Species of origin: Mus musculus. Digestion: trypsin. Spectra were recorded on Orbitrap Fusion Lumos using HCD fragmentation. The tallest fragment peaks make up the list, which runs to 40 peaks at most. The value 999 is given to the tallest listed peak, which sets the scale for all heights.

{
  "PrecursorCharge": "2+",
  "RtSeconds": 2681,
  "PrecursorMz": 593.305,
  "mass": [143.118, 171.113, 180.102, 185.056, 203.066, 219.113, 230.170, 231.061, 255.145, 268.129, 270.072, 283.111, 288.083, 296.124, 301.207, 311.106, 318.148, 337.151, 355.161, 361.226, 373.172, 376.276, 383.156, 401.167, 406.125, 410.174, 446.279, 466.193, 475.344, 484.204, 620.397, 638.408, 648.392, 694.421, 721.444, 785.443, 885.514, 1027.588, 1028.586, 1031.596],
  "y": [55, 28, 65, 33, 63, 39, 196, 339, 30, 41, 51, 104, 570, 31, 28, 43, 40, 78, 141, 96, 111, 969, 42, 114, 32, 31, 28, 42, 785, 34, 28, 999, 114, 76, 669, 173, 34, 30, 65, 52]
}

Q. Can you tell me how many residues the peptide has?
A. Its length is 8 residues.

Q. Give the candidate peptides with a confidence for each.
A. DDGLM[+15.9949]YVK[+229.1629]
Posterior probability: 99%

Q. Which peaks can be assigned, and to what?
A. int GL-CO (143.118); int GL (171.113); a(2) (203.066); cleaved tag (230.170); b(2) (231.061); b(3)-H2O (270.072); int M[+15.9949]Y-CO (283.111); b(3) (288.083); int M[+15.9949]Y (311.106); int GLM[+15.9949] (318.148); a(4) (373.172); y(1) (376.276); b(4)-H2O (383.156); b(4) (401.167); int M[+15.9949]YV (410.174); y(2) (475.344); b(5)-CH4SO (484.204); y(3)-H2O (620.397); y(3) (638.408); y(4)-CH4SO (721.444); y(4) (785.443)

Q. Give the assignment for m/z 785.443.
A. Peak m/z 785.443 -> y(4): the last 4 residues (MYVK), charge 1+.

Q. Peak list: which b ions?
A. b2, b3 and b4.

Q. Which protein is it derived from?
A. Arylacetamide deacetylase (Aadac, Q99PG0), residues 346 to 353.

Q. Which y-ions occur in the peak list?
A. y1, y2, y3 and y4.